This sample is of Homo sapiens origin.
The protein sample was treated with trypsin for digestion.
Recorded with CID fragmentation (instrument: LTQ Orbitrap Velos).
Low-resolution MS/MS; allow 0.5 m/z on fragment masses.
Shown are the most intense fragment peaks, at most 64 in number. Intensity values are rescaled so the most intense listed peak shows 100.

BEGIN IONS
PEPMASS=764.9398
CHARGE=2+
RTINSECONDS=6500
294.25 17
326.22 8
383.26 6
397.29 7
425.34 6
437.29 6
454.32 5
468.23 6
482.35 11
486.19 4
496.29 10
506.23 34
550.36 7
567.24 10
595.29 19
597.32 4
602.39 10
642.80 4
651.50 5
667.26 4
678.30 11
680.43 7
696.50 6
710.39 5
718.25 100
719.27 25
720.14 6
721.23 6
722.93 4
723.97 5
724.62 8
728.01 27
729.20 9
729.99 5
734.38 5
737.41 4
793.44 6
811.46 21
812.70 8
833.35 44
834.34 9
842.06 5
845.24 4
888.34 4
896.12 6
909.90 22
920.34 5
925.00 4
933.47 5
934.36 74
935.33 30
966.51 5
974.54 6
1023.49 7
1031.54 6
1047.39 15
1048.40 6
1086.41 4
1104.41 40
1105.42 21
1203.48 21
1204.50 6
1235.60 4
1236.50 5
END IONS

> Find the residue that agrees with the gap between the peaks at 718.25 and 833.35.
The spacing comes out at 115.10. That corresponds to aspartate (D), residue mass 115.03.

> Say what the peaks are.
718.25 (y6) | 934.36 (y8) | 833.35 (y7) | 1104.41 (y10) | 506.23 (y4) | 935.33 (y8 M+1) | 719.27 (y6 M+1) | 1105.42 (y10 M+1) | 811.46 (b8) | 1203.48 (y11) | 595.29 (b6) | 294.25 (y2) | 1047.39 (y9) | 678.30 (b7-H2O) | 482.35 (b5) | 567.24 (a6) | 602.39 (y11²⁺) | 834.34 (y7 M+1) | 326.22 (b3) | 397.29 (a4) | 1023.49 (b10) | 425.34 (b4) | 696.50 (b7) | 1048.40 (y9 M+1) | 1204.50 (y11 M+1) | 793.44 (b8-H2O) | 454.32 (a5) | 1235.60 (b12) | 1086.41 (y10-H2O)

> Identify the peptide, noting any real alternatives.
  LLVVGITDPDPDIR(+6.02) 99%